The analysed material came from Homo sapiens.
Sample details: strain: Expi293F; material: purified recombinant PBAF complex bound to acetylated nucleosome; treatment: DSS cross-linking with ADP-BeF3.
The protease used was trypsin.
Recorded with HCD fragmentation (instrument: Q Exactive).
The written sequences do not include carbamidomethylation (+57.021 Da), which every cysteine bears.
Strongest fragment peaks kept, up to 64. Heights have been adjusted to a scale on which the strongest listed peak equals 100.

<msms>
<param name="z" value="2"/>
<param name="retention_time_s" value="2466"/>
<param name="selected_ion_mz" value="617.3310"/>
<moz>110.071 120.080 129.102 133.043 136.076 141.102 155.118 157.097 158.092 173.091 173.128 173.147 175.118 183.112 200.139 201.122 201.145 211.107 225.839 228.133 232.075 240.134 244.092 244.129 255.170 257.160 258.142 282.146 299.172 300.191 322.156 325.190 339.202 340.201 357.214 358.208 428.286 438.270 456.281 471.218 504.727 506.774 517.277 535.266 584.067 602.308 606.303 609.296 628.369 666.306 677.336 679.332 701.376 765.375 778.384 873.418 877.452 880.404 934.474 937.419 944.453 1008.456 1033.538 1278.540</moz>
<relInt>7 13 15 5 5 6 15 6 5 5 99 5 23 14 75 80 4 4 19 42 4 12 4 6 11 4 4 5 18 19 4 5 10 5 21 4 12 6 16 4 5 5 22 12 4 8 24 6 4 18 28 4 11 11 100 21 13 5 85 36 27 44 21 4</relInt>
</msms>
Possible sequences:
* SLVGVTAACTVR [high]
Modifications: only the fixed ones
Molecular formula: C51H92N16O17S
Precursor error: -5.9 ppm
Backbone bonds with an ion: 8 of 11
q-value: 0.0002
Source protein: General transcription and DNA repair factor IIH helicase/translocase subunit XPB (ERCC3, P19447)
Position in protein: 347-358
Observed mass: 1232.647 Da
Order taken from the database: S1-L2, C9-V11
Fragment matches:
  778.38 y7
  173.13 a2
  934.47 y9
  201.12 b2
  677.34 y6
  606.30 y5
  175.12 y1
  517.28 y10(2+)
  1033.54 y10
  357.21 b4
  300.19 b3
  456.28 b5
  129.10 int. VG-28
  183.11 b2-18
  877.45 y8
  428.29 a5
  535.27 y4
  240.13 int. GVT-18
  339.20 b4-18
  244.13 int. TAA
  438.27 b5-18
  157.10 int. VG
  173.09 int. TA
  133.04 immonium C(cam)
  158.09 y1-17
  257.16 y2-17
  258.14 int. GVT
  628.37 b7
  358.21 y3-17
  232.08 int. AC
Further peaks fit a co-eluting peptide: NLAGDVCAIM(ox)R (2+), giving b2 228.13, b3 299.17, y2 322.16, b5 471.22, y5 666.31, y6 765.38, y7 880.40, y8 937.42, y9 1008.46